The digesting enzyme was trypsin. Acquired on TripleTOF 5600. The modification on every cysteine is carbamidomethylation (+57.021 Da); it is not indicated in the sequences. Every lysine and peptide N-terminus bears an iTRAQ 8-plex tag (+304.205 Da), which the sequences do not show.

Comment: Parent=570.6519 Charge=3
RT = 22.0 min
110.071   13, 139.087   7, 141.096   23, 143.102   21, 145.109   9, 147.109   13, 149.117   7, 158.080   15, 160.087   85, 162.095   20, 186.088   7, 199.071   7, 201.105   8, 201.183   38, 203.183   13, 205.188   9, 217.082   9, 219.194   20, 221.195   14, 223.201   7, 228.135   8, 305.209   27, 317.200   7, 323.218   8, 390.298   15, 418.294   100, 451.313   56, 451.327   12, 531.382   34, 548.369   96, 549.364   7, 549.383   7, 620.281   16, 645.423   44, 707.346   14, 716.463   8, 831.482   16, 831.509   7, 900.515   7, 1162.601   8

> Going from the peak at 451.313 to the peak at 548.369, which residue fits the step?
That is a gap of 97.056, so it matches proline (P) (residue mass 97.053).

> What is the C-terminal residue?
Lysine, symbol K.

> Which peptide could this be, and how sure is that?
IINADSEDPK
P(correct): 0.99

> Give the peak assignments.
186.088 int. NA, 199.071 int. SE-H2O, 217.082 int. SE, 228.135 int. IN, 390.298 a1, 418.294 b1, 451.313 y1, 531.382 b2, 548.369 y2, 645.423 b3, 716.463 b4, 831.482 b5, 900.515 b6-H2O, 1162.601 b8